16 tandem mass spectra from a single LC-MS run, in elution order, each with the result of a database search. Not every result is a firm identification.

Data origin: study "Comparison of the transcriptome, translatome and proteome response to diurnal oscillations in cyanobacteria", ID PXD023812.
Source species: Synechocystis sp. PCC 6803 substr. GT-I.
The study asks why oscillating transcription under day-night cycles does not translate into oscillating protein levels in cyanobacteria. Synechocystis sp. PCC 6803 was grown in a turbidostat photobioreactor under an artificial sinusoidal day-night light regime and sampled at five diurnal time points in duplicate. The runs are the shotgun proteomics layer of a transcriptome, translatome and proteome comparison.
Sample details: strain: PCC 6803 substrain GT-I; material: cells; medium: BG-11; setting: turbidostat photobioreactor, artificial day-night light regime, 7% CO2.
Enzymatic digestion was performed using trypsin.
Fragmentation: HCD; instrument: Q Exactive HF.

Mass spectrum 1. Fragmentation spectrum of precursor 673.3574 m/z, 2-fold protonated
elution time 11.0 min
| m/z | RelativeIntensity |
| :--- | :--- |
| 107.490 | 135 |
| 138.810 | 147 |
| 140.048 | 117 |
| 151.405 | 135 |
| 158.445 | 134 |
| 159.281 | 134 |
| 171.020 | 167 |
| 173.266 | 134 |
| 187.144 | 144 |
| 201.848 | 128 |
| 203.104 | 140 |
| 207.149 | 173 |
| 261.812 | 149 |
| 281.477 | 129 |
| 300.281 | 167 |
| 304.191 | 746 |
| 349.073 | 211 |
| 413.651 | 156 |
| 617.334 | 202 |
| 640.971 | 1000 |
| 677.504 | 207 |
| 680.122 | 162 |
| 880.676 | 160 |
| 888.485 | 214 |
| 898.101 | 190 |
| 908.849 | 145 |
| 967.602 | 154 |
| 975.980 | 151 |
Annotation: y5 at 617.33
Sequences that fit:
1. [Acetyl]-QIESKTNTNIR (0.55)
2. QIESK[Acetyl]TNTNIR (0.05)

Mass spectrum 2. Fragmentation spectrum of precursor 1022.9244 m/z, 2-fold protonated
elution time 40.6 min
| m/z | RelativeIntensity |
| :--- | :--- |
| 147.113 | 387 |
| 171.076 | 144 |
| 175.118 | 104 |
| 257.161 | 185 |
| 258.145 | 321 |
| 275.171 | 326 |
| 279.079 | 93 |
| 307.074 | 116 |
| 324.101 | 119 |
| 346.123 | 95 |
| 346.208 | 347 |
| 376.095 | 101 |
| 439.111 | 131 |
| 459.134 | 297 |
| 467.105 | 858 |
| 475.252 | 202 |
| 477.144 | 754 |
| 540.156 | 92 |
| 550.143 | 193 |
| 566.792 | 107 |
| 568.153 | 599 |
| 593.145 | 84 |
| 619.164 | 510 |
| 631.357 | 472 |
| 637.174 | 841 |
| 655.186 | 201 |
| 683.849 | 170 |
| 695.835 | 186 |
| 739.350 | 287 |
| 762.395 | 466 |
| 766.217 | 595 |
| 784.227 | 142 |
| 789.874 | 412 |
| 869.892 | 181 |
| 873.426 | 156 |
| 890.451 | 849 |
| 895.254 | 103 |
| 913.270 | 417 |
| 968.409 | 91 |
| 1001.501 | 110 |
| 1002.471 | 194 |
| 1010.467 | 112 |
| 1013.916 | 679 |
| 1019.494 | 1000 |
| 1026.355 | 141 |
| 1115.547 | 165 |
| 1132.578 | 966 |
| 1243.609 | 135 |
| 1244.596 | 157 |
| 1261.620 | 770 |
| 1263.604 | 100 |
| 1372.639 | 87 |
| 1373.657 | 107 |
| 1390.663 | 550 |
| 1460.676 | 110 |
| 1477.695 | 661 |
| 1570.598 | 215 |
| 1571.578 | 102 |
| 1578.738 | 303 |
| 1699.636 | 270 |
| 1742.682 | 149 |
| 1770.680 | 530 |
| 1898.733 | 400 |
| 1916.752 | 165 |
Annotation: no assignments
Sequences that fit: not identified

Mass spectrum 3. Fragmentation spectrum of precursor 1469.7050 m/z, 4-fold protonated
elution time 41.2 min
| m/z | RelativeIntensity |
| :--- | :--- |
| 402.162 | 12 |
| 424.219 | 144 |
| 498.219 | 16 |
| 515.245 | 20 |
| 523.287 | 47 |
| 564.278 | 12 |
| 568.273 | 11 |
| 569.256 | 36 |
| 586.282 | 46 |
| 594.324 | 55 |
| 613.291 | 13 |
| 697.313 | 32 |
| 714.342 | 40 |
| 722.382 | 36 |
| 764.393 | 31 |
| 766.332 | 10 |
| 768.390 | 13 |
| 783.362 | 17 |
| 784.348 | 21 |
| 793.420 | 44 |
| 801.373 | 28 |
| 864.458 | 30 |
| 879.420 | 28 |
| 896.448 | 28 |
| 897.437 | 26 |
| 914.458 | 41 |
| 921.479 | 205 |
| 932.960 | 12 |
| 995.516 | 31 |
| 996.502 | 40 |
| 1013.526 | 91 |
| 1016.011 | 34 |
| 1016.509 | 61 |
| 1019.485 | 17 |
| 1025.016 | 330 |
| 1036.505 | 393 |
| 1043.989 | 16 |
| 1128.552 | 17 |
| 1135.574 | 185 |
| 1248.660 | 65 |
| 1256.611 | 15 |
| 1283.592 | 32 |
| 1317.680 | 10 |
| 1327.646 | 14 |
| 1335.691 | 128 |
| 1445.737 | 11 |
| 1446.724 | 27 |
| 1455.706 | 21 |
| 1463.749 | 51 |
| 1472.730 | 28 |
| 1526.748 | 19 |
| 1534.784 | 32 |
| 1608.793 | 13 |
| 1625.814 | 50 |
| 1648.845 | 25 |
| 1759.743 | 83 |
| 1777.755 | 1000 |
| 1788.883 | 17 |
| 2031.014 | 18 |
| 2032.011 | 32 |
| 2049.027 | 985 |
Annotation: no assignments
Sequences that fit: no confident match

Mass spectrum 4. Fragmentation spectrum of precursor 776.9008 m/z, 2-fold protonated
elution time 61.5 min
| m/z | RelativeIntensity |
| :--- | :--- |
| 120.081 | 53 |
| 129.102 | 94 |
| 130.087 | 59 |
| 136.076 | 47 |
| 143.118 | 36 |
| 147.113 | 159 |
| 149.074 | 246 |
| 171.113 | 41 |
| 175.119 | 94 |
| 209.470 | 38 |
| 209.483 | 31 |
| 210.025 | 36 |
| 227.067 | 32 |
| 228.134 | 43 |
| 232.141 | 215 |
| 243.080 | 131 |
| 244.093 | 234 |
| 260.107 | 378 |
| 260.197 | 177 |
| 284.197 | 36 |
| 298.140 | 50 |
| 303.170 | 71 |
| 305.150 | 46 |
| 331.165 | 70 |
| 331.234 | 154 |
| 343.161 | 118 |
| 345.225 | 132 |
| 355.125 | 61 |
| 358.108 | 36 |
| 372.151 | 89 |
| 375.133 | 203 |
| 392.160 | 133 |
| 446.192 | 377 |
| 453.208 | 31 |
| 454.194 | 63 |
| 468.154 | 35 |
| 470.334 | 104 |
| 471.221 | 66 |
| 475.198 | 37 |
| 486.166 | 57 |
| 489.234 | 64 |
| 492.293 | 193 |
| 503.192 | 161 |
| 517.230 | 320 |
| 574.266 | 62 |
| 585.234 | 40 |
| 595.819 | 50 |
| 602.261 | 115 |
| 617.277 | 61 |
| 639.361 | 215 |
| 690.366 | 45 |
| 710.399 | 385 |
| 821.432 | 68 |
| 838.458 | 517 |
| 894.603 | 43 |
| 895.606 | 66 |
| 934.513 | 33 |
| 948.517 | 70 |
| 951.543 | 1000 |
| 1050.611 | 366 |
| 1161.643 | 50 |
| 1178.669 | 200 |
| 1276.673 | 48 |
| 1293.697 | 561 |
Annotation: no assignments
Sequences that fit: not identified

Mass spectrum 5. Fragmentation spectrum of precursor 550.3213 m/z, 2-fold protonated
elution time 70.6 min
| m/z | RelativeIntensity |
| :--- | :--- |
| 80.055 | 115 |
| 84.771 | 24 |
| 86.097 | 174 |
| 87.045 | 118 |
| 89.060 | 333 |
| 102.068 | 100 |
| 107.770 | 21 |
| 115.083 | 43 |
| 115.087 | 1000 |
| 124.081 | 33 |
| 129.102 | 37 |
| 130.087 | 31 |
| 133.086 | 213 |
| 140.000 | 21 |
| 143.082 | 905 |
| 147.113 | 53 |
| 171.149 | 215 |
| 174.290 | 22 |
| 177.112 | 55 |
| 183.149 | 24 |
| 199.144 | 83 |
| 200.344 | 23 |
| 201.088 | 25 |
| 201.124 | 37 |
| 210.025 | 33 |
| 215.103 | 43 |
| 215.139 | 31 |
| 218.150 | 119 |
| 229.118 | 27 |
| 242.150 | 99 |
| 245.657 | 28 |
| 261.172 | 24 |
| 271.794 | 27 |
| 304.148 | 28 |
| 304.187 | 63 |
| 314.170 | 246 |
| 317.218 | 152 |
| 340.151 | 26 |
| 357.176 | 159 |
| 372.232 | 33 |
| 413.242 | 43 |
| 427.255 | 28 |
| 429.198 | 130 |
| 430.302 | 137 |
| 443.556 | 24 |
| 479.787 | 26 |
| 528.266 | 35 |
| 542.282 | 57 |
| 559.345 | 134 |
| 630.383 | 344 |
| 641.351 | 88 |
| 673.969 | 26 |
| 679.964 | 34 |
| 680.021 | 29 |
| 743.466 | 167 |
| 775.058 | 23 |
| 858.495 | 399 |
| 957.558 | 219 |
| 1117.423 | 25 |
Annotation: no assignments
Sequences that fit: unassigned

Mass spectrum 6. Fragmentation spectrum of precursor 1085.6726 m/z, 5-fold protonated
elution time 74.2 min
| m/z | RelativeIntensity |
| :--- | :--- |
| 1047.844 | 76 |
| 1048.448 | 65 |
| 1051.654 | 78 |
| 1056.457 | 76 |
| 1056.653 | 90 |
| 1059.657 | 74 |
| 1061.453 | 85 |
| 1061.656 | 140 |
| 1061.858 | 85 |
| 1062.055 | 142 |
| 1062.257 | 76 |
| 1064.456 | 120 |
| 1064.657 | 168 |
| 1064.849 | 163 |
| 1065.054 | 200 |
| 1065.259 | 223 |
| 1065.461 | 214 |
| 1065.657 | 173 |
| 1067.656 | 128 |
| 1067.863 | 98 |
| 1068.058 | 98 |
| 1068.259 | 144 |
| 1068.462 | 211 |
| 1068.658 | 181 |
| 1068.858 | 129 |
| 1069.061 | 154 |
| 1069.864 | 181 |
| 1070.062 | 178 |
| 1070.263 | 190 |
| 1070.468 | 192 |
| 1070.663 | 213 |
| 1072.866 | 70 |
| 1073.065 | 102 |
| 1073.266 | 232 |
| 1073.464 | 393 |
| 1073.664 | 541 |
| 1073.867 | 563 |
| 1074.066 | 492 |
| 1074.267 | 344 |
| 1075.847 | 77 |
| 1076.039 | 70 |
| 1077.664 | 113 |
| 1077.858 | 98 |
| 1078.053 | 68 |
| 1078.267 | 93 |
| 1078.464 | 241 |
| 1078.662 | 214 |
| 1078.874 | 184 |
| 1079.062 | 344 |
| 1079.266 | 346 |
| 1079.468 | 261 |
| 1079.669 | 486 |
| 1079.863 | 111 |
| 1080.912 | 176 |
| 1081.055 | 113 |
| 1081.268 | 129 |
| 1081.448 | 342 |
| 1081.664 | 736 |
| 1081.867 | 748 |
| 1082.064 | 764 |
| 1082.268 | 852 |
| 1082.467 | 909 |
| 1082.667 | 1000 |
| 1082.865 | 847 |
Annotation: no assignments
Sequences that fit: unknown

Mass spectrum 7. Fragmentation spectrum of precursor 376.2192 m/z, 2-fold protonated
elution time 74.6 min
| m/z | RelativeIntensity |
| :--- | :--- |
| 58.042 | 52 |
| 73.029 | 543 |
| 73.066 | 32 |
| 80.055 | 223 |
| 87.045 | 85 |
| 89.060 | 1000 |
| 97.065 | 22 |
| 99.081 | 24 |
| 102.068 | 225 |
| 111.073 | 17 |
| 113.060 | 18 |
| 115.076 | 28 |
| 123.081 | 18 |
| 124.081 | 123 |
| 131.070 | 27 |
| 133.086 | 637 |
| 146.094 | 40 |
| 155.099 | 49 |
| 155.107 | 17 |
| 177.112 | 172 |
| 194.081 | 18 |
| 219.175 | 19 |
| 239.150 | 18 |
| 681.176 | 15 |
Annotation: no assignments
Sequences that fit: no reliable match

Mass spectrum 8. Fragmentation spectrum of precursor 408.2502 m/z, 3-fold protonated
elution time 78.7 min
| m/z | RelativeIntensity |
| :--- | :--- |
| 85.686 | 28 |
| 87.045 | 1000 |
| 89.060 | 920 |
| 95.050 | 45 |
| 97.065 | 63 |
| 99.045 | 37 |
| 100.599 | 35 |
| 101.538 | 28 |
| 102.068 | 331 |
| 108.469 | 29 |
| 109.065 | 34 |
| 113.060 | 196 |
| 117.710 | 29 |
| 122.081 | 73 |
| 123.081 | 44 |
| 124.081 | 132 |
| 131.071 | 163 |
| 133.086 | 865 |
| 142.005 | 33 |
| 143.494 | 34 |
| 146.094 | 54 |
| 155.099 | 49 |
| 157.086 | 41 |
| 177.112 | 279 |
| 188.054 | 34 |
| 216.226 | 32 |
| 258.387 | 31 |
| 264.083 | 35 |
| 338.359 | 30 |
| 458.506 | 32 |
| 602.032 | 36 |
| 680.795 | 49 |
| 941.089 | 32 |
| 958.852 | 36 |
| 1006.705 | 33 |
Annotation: no assignments
Sequences that fit: none found

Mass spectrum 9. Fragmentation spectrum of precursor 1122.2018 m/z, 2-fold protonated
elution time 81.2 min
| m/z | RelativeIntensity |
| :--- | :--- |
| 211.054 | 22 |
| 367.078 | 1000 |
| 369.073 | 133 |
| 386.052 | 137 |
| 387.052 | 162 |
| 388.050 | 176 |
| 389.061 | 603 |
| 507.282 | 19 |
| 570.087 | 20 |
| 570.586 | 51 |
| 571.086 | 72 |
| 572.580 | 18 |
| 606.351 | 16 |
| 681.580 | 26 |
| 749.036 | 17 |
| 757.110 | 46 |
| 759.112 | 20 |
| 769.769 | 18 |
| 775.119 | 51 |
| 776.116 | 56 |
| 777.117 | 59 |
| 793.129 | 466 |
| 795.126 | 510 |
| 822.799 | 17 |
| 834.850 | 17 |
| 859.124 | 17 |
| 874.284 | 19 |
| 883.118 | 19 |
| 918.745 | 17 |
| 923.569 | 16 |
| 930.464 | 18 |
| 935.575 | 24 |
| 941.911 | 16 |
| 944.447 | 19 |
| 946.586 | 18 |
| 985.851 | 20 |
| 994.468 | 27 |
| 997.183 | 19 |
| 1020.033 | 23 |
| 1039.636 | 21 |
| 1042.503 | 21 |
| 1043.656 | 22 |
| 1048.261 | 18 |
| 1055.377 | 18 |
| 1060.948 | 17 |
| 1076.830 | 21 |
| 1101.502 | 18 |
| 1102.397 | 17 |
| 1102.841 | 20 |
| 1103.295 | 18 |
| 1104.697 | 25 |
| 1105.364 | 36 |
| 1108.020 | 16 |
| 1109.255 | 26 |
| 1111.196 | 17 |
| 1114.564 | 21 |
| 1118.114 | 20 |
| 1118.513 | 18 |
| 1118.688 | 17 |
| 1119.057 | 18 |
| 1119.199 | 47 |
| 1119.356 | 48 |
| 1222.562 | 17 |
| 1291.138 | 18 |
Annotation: no assignments
Sequences that fit: no peptide assigned

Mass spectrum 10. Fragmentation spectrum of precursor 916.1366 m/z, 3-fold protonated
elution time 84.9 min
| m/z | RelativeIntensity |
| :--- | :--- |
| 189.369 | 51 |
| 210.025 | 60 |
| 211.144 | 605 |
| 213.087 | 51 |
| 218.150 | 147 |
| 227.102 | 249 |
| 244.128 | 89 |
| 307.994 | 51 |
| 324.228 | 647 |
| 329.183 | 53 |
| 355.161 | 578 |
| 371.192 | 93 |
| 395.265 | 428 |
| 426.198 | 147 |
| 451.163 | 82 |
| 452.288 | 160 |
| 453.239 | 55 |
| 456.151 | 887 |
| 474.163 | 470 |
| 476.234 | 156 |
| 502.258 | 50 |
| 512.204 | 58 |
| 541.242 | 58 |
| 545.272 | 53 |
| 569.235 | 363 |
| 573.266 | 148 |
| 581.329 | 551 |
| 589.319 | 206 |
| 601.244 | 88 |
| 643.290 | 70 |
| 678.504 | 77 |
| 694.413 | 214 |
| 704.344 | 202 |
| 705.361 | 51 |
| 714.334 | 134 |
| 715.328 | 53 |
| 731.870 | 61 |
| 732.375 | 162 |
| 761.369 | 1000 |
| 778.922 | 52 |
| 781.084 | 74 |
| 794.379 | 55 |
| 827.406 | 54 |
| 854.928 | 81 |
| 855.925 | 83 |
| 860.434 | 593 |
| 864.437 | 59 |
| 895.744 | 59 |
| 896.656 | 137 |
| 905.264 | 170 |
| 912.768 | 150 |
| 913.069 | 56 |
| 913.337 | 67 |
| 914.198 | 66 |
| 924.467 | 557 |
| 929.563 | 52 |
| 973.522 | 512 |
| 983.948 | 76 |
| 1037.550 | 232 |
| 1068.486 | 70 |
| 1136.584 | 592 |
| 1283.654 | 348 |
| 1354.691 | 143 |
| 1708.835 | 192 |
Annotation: no assignments
Sequences that fit: not identified

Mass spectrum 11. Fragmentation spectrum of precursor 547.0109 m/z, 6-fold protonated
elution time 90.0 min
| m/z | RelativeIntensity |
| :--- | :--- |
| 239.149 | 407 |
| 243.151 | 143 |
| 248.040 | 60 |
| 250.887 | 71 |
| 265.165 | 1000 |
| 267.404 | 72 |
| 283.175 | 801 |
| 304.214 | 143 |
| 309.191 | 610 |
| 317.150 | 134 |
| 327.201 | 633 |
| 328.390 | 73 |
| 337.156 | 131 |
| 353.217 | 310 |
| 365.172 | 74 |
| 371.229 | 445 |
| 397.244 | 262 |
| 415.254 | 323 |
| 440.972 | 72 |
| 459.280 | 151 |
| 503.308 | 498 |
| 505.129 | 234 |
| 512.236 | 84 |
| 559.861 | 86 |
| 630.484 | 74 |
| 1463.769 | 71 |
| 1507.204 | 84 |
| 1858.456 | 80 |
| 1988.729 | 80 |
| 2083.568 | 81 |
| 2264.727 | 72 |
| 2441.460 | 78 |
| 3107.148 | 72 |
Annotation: no assignments
Sequences that fit: unassigned

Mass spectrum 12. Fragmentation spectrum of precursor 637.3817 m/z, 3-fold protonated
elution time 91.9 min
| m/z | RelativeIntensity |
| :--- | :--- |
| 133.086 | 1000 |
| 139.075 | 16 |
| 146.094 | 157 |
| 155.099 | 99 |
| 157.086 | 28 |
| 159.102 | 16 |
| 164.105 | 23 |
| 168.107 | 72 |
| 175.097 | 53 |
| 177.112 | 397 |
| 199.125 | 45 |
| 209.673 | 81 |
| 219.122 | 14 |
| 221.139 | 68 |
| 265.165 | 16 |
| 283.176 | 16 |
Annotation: no assignments
Sequences that fit: unidentified

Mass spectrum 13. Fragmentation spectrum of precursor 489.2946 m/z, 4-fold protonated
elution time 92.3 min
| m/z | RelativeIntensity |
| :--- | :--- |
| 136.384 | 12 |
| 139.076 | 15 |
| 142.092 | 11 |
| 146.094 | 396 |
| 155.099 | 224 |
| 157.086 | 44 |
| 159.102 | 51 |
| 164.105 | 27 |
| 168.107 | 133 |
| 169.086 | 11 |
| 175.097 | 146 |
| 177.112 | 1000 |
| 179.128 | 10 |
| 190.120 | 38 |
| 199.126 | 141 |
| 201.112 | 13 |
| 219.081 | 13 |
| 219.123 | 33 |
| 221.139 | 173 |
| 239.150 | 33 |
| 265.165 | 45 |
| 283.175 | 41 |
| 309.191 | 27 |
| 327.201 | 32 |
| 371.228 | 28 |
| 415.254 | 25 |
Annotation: no assignments
Sequences that fit: unknown

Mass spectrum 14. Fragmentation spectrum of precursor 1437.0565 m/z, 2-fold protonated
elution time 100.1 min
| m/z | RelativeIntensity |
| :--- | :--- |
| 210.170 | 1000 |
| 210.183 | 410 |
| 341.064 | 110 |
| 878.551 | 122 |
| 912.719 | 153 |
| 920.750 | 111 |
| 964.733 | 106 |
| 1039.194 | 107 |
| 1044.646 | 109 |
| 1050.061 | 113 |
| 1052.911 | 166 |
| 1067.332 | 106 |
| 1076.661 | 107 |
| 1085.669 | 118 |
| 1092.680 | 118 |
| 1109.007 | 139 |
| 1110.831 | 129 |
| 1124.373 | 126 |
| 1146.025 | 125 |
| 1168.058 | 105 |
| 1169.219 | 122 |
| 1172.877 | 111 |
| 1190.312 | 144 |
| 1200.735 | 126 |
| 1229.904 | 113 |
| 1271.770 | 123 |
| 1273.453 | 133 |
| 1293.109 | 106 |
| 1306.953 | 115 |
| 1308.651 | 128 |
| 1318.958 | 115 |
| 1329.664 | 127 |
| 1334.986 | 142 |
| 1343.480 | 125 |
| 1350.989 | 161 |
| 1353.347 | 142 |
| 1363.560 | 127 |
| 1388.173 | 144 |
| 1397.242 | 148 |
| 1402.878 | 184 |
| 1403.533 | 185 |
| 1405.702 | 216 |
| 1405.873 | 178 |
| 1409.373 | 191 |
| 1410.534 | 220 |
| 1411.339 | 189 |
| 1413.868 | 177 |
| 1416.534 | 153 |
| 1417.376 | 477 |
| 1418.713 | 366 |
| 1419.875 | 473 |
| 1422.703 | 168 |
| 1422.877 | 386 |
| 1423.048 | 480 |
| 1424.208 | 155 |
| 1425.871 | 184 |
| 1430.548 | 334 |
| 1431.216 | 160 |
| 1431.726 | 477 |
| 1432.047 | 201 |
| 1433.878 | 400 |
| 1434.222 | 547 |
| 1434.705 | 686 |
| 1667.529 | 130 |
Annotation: no assignments
Sequences that fit: no peptide assigned

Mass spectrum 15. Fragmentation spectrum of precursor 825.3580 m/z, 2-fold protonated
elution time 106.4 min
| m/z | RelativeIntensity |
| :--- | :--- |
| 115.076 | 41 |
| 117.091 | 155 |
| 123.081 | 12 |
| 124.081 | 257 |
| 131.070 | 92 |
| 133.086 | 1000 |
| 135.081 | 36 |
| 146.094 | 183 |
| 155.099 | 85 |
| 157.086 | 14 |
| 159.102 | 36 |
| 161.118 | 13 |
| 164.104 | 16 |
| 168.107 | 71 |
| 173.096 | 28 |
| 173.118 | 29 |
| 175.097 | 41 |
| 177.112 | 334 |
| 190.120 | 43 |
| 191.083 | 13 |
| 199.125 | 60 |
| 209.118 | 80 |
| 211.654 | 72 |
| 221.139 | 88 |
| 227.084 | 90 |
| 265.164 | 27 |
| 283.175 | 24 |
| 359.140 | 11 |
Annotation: no assignments
Sequences that fit: no reliable match

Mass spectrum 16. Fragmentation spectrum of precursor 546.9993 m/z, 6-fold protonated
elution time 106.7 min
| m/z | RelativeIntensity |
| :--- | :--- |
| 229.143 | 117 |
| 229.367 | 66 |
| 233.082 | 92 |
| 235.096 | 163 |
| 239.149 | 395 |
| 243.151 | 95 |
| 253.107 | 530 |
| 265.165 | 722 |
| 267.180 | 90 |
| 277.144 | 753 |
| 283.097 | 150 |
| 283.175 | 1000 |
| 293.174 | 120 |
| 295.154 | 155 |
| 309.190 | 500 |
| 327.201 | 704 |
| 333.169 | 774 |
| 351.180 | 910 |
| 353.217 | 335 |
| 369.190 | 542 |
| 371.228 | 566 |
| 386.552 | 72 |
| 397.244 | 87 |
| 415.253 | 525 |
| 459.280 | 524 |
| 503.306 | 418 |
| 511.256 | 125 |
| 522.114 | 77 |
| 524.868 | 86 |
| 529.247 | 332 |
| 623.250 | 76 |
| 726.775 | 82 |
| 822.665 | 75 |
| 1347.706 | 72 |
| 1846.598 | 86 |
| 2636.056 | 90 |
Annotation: no assignments
Sequences that fit: none found